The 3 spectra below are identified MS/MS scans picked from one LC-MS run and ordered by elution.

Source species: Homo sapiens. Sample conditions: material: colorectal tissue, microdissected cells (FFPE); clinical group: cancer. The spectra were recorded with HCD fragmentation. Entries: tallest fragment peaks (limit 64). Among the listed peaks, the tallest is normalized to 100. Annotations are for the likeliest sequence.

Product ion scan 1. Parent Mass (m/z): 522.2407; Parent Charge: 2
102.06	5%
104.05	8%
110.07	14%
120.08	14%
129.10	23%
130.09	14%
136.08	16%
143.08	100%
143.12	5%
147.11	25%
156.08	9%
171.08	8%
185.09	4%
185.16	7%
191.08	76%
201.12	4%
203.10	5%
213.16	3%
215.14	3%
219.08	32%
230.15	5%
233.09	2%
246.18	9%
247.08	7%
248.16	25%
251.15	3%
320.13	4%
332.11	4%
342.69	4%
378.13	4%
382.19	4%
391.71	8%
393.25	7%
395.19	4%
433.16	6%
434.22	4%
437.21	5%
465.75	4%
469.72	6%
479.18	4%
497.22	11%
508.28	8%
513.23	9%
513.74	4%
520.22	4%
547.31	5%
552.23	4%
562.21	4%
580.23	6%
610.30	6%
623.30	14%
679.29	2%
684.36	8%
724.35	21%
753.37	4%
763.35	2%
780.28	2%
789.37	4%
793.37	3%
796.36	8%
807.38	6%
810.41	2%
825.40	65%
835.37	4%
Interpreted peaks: 147.11 y1, 246.18 y2, 393.25 y3, 508.28 y4, 623.30 y5, 724.35 y6, 825.40 y7, 219.08 b2, 320.13 b3, 129.10 y1-H2O, 130.09 y1-NH3, 807.38 y7-H2O, 469.72 y8-H2O++, 780.28 b7-H2O, 191.08 a2, 513.23 precursor-H2O++, 185.09 TT-H2O internal, 203.10 TT internal, 233.09 MT internal, 332.11 TDD internal, 378.13 DDF internal, 433.16 TTDD internal, 479.18 TDDF internal, 104.05 imm. M, 120.08 imm. F
Suggested sequence: SMTTDDFVK
Reliability: 99%
Formula: C44H70N10O17S
Taxon: Homo sapiens

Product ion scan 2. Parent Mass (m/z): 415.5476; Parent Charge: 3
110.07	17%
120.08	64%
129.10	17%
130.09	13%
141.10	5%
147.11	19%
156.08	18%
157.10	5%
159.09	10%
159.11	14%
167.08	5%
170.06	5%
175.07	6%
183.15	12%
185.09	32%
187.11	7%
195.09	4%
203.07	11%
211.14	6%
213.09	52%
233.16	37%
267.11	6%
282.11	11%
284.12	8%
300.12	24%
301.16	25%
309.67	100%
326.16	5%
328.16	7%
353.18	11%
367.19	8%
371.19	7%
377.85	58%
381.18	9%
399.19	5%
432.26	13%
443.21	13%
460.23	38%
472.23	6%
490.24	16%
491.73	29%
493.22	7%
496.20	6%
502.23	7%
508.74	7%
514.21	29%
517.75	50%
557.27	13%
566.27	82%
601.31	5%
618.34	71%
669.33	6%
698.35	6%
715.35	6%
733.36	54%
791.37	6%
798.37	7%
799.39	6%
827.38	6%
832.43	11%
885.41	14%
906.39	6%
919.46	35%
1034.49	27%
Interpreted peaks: 147.11 y1, 432.26 y3, 618.34 y4, 309.67 y4++, 733.36 y5, 367.19 y5++, 832.43 y6, 919.46 y7, 460.23 y7++, 1034.49 y8, 517.75 y8++, 566.27 y9++, 377.85 y9+++, 211.14 b2, 129.10 y1-H2O, 130.09 y1-NH3, 601.31 y4-NH3, 301.16 y4-NH3++, 715.35 y5-H2O, 508.74 y8-H2O++, 557.27 y9-H2O++, 183.15 a2, 159.11 SV-CO internal, 175.07 DS-CO internal, 185.09 PD-CO internal, 187.11 SV internal, 203.07 DS internal, 213.09 PD internal, 282.11 PDS-H2O internal, 300.12 PDS internal, 399.19 PDSV internal, 472.23 WRE internal, 514.21 PDSVD internal, 159.09 imm. W
Suggested sequence: LPDSVDWREK
Reliability: 99%
Formula: C55H85N15O18
Taxon: Homo sapiens

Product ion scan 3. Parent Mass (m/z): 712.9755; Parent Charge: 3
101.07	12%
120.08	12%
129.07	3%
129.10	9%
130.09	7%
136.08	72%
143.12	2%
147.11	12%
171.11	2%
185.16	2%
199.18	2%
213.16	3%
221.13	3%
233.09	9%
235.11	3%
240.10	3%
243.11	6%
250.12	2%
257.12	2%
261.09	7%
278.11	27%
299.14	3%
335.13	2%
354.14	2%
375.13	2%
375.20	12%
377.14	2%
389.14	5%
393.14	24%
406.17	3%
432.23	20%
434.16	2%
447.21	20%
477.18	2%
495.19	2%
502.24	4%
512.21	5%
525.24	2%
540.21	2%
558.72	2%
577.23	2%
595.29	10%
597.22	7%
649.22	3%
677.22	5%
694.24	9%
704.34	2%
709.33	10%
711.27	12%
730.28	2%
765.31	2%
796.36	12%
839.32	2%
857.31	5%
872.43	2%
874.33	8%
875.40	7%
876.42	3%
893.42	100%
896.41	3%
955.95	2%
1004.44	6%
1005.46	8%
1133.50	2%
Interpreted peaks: 147.11 y1, 375.20 y3, 432.23 y4, 595.29 y5, 709.33 y6, 796.36 y7, 893.42 y8, 447.21 y8++, 278.11 b2, 393.14 b3, 540.21 b4, 597.22 b5, 711.27 b6, 874.33 b7, 129.10 y1-H2O, 130.09 y1-NH3, 875.40 y8-H2O, 1004.44 y9-NH3, 502.24 y9-H2O++, 261.09 b2-NH3, 375.13 b3-H2O, 694.24 b6-NH3, 857.31 b7-NH3, 250.12 a2, 512.21 a4, 243.11 NQ internal, 257.12 QQ internal, 299.14 PSN internal, 335.13 GNY internal, 377.14 NDF internal, 406.17 YNQ internal, 101.07 imm. Q, 120.08 imm. F, 136.08 imm. Y
Suggested sequence: YNDFGNYNQQPSNYGPMK
Reliability: 99%
Formula: C94H129N25O31S
Taxon: Homo sapiens